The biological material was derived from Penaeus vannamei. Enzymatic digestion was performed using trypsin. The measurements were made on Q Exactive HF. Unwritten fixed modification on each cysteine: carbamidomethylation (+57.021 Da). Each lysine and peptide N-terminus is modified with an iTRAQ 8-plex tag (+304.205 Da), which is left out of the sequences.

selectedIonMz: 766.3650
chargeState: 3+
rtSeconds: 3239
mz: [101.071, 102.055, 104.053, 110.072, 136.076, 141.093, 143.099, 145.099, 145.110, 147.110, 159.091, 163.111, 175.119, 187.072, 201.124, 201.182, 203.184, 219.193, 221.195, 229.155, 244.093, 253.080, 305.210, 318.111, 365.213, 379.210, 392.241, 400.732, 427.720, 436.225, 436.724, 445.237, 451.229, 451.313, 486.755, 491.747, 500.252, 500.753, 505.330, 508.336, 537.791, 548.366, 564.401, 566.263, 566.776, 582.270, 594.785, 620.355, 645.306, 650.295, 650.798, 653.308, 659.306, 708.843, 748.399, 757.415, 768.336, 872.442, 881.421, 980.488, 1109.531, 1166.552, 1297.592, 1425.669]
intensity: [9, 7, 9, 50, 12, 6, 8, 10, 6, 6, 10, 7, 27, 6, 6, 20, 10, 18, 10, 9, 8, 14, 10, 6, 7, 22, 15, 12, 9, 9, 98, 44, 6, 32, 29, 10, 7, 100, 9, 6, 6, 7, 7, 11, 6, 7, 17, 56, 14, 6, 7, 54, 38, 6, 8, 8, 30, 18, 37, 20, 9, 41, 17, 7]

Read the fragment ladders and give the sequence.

The precursor at m/z 766.3650, charge 3+, has a neutral mass of 2296.073 Da.

For the y series, read from the C-terminus and start from water plus a proton (19.018):
y1 175.119: +156.101 = R
y3 451.229: +276.110 = maybe E + F; order not shown
y4 582.270: +131.041 = M
y5 653.308: +71.038 = A
y6 768.336: +115.028 = D
y7 881.421: +113.085 = L/I
y8 980.488: +99.067 = V
y9 1109.531: +129.043 = E
y10 1166.552: +57.021 = G
y11 1297.592: +131.040 = M
Gap between the last y ion and the whole peptide (MH+): 999.49 = an unread stretch

Reading from the N-terminal end, the b series starts at a proton (1.007):
b1 392.241: +391.234 = S with the terminal +304.21
b2 505.330: +113.089 = L/I
b3 620.355: +115.025 = D
b4 757.415: +137.060 = H
b5 872.442: +115.027 = D

Given the precursor mass, the b ion at 872.442 and the y ion at 1297.592 break bonds that are 128.05 apart: Q

These singly charged ions give only part of the sequence: SLDHDQMGEVLDAM[gap 276.110]R. Leu and Ile weigh the same, so both are written L.

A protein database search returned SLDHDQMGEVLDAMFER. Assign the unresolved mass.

FE accounts for the 276.110 gap (calc. 276.111).
The whole peptide comes to 2296.077 Da, against 2296.073 measured.

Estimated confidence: 99%
Interpreted peaks:
mz,ion
175.119,y1 +R
451.229,y3 +FE
582.270,y4 +M
653.308,y5 +A
768.336,y6 +D
881.421,y7 +L
980.488,y8 +V
1109.531,y9 +E
1166.552,y10 +G
1297.592,y11 +M
392.241,b1 +S
505.330,b2 +L
620.355,b3 +D
757.415,b4 +H
379.210,b4²⁺
872.442,b5 +D
436.724,b5²⁺
500.753,b6²⁺ +Q
594.785,b8²⁺ +MG
659.306,b9²⁺ +E
708.843,b10²⁺ +V
427.720,b5-H2O²⁺
491.747,b6-H2O²⁺
650.295,b9-H2O²⁺
650.798,b9-NH3²⁺
187.072,internal GE
244.093,internal DQ
318.111,internal MGE
101.071,Imm-Q
102.055,Imm-E
104.053,Imm-M
110.072,Imm-H